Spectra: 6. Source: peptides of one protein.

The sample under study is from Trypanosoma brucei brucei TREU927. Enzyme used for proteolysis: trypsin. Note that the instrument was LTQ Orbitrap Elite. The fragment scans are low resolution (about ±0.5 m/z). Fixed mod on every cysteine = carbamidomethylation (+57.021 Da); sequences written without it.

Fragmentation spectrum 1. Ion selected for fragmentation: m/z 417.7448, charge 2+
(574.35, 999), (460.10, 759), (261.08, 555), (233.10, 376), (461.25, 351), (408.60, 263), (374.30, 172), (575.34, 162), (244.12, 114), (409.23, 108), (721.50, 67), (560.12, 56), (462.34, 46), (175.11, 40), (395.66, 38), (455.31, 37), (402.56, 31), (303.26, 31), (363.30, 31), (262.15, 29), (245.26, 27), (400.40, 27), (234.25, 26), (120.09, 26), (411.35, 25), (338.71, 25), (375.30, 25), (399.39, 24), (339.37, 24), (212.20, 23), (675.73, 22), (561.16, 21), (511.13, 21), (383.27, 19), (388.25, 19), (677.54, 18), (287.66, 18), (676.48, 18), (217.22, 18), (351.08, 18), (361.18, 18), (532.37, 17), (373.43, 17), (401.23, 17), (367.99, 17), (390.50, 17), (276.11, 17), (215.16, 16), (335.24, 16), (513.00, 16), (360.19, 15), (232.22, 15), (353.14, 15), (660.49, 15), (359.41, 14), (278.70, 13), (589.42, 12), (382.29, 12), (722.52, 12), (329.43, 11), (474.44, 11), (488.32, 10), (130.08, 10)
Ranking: {"IFLSAQR": 0.99}
Identified fragments:
| m/z | ion |
|---|---|
| 574.35 | y(5) |
| 261.08 | b(2) |
| 233.10 | a(2) |
| 461.25 | y(4) or b(4) |
| 408.60 | prec-H2O²⁺ |
| 374.30 | b(3) or y(3) |
| 575.34 | y(5)+i |
| 244.12 | b(2)-NH3 |
| 721.50 | y(6) |
| 175.11 | y(1) |
| 303.26 | y(2) |
| 120.09 | Imm-F |
| 722.52 | y(6)+i |

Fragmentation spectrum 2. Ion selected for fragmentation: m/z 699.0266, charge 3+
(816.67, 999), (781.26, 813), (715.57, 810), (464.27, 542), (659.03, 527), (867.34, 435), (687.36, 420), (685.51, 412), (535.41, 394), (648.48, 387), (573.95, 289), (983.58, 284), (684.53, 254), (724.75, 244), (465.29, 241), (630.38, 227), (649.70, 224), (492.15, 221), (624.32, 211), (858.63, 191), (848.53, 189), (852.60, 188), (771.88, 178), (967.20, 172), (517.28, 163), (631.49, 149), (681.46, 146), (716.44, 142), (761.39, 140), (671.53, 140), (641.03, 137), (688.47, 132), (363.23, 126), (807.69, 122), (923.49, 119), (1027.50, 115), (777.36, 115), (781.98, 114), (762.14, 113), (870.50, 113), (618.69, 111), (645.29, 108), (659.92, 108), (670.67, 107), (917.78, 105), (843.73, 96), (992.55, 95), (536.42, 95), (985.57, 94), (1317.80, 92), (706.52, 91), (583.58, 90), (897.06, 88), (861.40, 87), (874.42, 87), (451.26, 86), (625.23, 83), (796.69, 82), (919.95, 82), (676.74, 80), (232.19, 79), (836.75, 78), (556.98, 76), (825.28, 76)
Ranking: {"RGIEPDALMYTSLIATMGR": 0.99}
Identified fragments:
| m/z | ion |
|---|---|
| 816.67 | b(15)²⁺ |
| 781.26 | b(14)²⁺ |
| 715.57 | b(13)-H2O²⁺ |
| 464.27 | y(4) |
| 659.03 | b(12)-H2O²⁺ |
| 867.34 | b(16)²⁺ |
| 535.41 | y(5) |
| 648.48 | y(6) |
| 573.95 | b(10)²⁺ |
| 983.58 | b(9) |
| 724.75 | b(13)²⁺ |
| 630.38 | y(6)-H2O |
| 624.32 | b(11)²⁺ |
| 848.53 | y(8) |
| 852.60 | b(8) |
| 761.39 | y(7) |
| 363.23 | y(3) |
| 807.69 | b(15)-H2O²⁺ |
| 232.19 | y(2) |
| 556.98 | y(10)²⁺ |

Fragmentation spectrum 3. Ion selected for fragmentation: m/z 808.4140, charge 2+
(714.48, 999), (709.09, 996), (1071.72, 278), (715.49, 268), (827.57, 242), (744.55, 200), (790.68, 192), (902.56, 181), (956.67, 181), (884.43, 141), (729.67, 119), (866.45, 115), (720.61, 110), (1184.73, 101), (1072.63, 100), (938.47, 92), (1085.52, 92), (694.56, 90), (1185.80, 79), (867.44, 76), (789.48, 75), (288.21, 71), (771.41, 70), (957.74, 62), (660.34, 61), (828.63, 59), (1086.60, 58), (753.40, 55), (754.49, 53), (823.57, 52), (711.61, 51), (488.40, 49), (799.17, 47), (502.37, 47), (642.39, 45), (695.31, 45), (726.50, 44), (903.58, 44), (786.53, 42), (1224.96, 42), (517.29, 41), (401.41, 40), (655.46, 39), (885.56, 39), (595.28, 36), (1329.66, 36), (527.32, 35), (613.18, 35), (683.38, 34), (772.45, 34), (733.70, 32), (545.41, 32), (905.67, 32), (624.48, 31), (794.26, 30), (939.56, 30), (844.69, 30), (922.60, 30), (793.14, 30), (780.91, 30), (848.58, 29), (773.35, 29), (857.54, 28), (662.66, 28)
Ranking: {"ASTGDLDELPESLLR": 0.99}
Identified fragments:
| m/z | ion |
|---|---|
| 714.48 | y(6) |
| 1071.72 | y(9) |
| 715.49 | y(6)+i |
| 827.57 | y(7) |
| 902.56 | b(9) |
| 956.67 | y(8) |
| 884.43 | b(9)-H2O |
| 729.67 | y(13)²⁺ |
| 720.61 | y(13)-H2O²⁺ |
| 1184.73 | y(10) |
| 1072.63 | y(9)+i |
| 938.47 | y(8)-H2O |
| 1185.80 | y(10)+i |
| 789.48 | b(8) |
| 288.21 | y(2) |
| 771.41 | b(8)-H2O |
| 957.74 | y(8)+i |
| 660.34 | b(7) |
| 828.63 | y(7)+i |
| 488.40 | y(4) |
| 642.39 | b(7)-H2O |
| 903.58 | b(9)+i |
| 517.29 | a(6) |
| 401.41 | y(3) |
| 885.56 | b(9)-H2O+i |
| 527.32 | b(6)-H2O |
| 772.45 | b(8)-H2O+i |
| 545.41 | b(6) |

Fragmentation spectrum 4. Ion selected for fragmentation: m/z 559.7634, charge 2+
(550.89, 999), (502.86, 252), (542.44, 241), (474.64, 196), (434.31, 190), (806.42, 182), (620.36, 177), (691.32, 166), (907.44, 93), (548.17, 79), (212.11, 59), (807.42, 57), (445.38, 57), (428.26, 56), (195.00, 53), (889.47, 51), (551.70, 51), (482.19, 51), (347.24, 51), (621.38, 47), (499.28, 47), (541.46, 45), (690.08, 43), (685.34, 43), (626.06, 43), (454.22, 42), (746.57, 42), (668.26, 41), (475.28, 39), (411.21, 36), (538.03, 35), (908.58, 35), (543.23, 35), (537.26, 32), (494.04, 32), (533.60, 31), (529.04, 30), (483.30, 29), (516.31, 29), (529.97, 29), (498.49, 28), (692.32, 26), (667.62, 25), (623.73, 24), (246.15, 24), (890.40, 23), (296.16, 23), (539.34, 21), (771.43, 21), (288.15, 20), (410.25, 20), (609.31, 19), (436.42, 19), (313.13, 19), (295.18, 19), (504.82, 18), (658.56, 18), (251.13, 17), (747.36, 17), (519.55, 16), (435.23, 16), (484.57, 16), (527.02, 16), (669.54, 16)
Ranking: {"NPTDAWSTAR": 0.99}
Identified fragments:
| m/z | ion |
|---|---|
| 550.89 | prec-H2O²⁺ |
| 502.86 | y(9)²⁺ |
| 434.31 | y(4) |
| 806.42 | y(7) |
| 620.36 | y(5) |
| 691.32 | y(6) |
| 907.44 | y(8) |
| 212.11 | b(2) |
| 807.42 | y(7)+i |
| 428.26 | b(4) |
| 889.47 | y(8)-H2O |
| 482.19 | b(5)-NH3 |
| 347.24 | y(3) |
| 621.38 | y(5)+i |
| 499.28 | b(5) |
| 685.34 | b(6) |
| 454.22 | y(8)²⁺ |
| 668.26 | b(6)-NH3 |
| 411.21 | b(4)-NH3 |
| 908.58 | y(8)+i |
| 692.32 | y(6)+i |
| 246.15 | y(2) |
| 296.16 | b(3)-NH3 |
| 410.25 | b(4)-H2O |
| 295.18 | b(3)-H2O |
| 435.23 | y(4)+i |

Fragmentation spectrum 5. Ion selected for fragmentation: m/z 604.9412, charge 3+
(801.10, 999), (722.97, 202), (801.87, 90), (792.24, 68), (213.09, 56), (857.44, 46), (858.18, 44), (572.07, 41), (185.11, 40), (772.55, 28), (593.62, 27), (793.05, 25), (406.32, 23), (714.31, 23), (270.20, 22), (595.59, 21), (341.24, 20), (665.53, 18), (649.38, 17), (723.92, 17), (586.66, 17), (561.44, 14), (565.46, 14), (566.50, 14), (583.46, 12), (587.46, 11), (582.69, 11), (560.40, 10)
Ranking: {"VLGVDAEHNNDNESSGR": 0.99}
Identified fragments:
| m/z | ion |
|---|---|
| 801.10 | y(15)²⁺ |
| 722.97 | y(13)²⁺ |
| 213.09 | b(2) |
| 857.44 | y(16)²⁺ |
| 572.07 | y(16)³⁺ |
| 772.55 | y(14)²⁺ |
| 406.32 | y(4) |
| 270.20 | b(3) |

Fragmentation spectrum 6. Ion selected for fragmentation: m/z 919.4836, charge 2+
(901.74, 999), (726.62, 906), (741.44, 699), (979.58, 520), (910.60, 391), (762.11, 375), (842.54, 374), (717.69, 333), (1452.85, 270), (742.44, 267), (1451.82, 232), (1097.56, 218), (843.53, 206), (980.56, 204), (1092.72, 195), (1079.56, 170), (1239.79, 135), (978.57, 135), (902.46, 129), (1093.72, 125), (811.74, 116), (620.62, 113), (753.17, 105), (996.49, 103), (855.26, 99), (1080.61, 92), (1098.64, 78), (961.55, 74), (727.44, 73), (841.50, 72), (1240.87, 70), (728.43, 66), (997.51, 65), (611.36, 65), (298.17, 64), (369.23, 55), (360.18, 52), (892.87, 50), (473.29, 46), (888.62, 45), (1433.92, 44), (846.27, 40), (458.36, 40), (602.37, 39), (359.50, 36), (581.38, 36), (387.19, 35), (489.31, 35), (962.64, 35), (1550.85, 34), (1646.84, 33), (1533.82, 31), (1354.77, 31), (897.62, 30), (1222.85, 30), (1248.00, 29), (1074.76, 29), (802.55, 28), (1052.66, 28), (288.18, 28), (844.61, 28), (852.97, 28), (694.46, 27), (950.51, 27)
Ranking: {"ESVAPDFLHTPWGILR": 0.99}
Identified fragments:
| m/z | ion |
|---|---|
| 726.62 | y(12)²⁺ |
| 741.44 | y(6) |
| 979.58 | y(8) |
| 910.60 | prec-H2O²⁺ |
| 762.11 | y(13)²⁺ |
| 842.54 | y(7) |
| 717.69 | y(12)-H2O²⁺ |
| 742.44 | y(6)+i |
| 1451.82 | y(12) |
| 1097.56 | b(10) |
| 843.53 | y(7)+i |
| 980.56 | y(8)+i |
| 1092.72 | y(9) |
| 1079.56 | b(10)-H2O |
| 1239.79 | y(10) |
| 978.57 | b(9)-H2O |
| 1093.72 | y(9)+i |
| 811.74 | y(14)²⁺ |
| 620.62 | y(10)²⁺ |
| 753.17 | y(13)-H2O²⁺ |
| 996.49 | b(9) |
| 855.26 | y(15)²⁺ |
| 1080.61 | b(10)-H2O+i |
| 1098.64 | b(10)+i |
| 961.55 | y(8)-H2O |
| 841.50 | b(8)-H2O |
| 1240.87 | y(10)+i |
| 997.51 | b(9)+i |
| 611.36 | y(10)-H2O²⁺ |
| 298.17 | b(3)-H2O |
| 369.23 | b(4)-H2O |
| 1433.92 | y(12)-H2O |
| 458.36 | y(4) |
| 581.38 | b(6)-H2O |
| 387.19 | b(4) |
| 1550.85 | b(14) |
| 1646.84 | b(15)-NH3 |
| 1354.77 | y(11) |
| 1222.85 | y(10)-NH3 |
| 1074.76 | y(9)-H2O |
| 802.55 | y(14)-H2O²⁺ |

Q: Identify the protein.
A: Uncharacterized protein (Tb08.28L1.130, Q57YZ6).

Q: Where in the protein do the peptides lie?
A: RGIEPDALMYTSLIATMGR (94-112), NPTDAWSTAR (251-260), IFLSAQR (295-301), ESVAPDFLHTPWGILR (402-417), ASTGDLDELPESLLR (452-466), VLGVDAEHNNDNESSGR (603-619).

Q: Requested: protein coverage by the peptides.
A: 11% of the sequence (84 out of 796 residues).